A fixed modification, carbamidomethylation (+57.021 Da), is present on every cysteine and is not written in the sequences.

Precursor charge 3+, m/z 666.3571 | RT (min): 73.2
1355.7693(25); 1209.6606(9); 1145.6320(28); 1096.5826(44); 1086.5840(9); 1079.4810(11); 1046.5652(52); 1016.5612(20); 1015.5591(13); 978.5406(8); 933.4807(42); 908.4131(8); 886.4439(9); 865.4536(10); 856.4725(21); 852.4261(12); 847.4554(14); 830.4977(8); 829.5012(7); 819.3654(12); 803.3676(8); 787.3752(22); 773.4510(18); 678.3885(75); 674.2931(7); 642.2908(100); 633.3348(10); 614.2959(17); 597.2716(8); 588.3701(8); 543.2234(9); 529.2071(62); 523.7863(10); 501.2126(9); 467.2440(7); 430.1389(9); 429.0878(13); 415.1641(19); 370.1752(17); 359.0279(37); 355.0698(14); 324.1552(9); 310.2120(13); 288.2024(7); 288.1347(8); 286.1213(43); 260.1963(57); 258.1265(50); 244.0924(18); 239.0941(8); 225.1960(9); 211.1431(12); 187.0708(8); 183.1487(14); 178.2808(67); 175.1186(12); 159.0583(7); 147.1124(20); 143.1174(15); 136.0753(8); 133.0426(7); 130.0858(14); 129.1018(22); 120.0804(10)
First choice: [+26.0157]-VCENIPIVLCGNKVDIK
Conf.: fairly confident, 90%
Error: +0.5 ppm | Bond coverage: 10 of 16 | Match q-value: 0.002 | From protein: GTP-binding nuclear protein Ran (RAN, P62826) | Location: 111-127 | Species: Homo sapiens | Measured neutral mass: 1996.049 Da
Assignments: 129.1018 is y1-H2O, 130.0858 is y1-NH3, 133.0426 is immonium C(cam), 147.1124 is y1, 183.1487 is int(IP-CO), 211.1431 is int(IP), 244.0924 is int(EN), 258.1265 is a2, 260.1963 is y2, 286.1213 is b2, 310.2120 is int(PIV), 415.1641 is b3, 467.2440 is y8^2+, 501.2126 is a4, 523.7863 is y9^2+, 529.2071 is b4, 614.2959 is a5, 642.2908 is b5, 678.3885 is y12^2+, 773.4510 is y7, 852.4261 is b7, 856.4725 is y15^2+, 933.4807 is y8, 1046.5652 is y9, 1145.6320 is y10, 1355.7693 is y12

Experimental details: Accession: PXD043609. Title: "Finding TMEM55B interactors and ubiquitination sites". The specimen is from Homo sapiens. Experimental condition: strain: U2OS; material: cells; genotype: overexpression of TMEM55B-GFP; extract: GFP immunoprecipitation, gel bands. Protein digestion was performed with trypsin. For these measurements the instrument was Orbitrap Fusion Lumos and fragmentation was done by HCD.